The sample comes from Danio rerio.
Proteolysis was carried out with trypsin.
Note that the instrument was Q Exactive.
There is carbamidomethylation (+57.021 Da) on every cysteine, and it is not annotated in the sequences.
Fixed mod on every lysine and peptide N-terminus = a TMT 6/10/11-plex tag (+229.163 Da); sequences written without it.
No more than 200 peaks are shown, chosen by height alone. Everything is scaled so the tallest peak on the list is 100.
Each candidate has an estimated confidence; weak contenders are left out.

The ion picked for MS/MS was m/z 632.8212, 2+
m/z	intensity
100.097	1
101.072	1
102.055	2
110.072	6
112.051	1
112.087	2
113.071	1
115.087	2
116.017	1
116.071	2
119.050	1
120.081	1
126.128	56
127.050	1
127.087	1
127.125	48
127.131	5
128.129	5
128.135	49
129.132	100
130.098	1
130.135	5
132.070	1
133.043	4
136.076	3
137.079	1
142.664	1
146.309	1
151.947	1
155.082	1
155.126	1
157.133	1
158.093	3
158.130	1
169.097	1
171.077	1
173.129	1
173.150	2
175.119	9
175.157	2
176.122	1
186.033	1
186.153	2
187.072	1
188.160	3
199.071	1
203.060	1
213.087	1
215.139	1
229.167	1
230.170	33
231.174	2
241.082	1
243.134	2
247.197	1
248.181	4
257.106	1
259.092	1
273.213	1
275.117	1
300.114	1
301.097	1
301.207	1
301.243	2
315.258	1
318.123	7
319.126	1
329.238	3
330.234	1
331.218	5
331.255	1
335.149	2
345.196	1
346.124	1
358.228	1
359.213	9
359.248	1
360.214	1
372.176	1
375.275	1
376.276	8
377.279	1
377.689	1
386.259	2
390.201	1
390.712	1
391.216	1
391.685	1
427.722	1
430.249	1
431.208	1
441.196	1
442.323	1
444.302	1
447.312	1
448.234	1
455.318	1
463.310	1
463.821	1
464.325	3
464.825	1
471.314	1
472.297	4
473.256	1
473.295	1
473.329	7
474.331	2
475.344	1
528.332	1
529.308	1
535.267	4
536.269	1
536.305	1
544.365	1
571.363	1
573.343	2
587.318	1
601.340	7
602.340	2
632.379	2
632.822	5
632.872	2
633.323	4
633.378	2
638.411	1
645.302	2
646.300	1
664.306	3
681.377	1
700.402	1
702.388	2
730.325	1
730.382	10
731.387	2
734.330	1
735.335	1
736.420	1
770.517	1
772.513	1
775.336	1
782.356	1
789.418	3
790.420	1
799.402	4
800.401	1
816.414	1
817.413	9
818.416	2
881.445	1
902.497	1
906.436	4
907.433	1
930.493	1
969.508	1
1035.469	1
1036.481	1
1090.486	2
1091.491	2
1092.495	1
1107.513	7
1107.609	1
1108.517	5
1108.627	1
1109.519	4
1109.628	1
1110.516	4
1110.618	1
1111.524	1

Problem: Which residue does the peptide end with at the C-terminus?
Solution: Arginine (R)

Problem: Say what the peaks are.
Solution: 175.119: y1 +R, 335.149: y2 +C, 448.234: y3 +I, 535.267: y4 +S, 664.306: y5 +E, 906.436: y7 +LE, 359.213: b1 +E, 472.297: b2 +L, 601.340: b3 +E, 730.382: b4 +E, 817.413: b5 +S, 930.493: b6 +I, 158.093: y1-NH3, 318.123: y2-NH3, 431.208: y3-NH3, 775.336: y6-H2O, 799.402: b5-H2O, 331.218: a1, 444.302: a2, 573.343: a3, 702.388: a4, 789.418: a5, 902.497: a6, 632.822: precursor^2, 346.124: int(EES), 372.176: int(LEE), 102.055: imm. E, 112.087: imm. R-NH3, 133.043: imm. C(cam), 230.170: intact tag, 126.128: reporter, 127.125: reporter, 127.131: reporter, 128.129: reporter, 128.135: reporter, 129.132: reporter, 130.135: reporter, 176.122: y1 isotope, 231.174: intact tag isotope, 319.126: y2-NH3 isotope, 360.214: b1 isotope, 473.295: b2 isotope, 536.269: y4 isotope, 602.340: b3 isotope, 633.323: precursor^2 isotope, 731.387: b4 isotope, 790.420: a5 isotope, 800.401: b5-H2O isotope, 818.416: b5 isotope, 907.433: y7 isotope

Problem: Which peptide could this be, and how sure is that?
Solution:
1. ELEESICR - confident

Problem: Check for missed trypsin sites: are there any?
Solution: Missed sites: 0.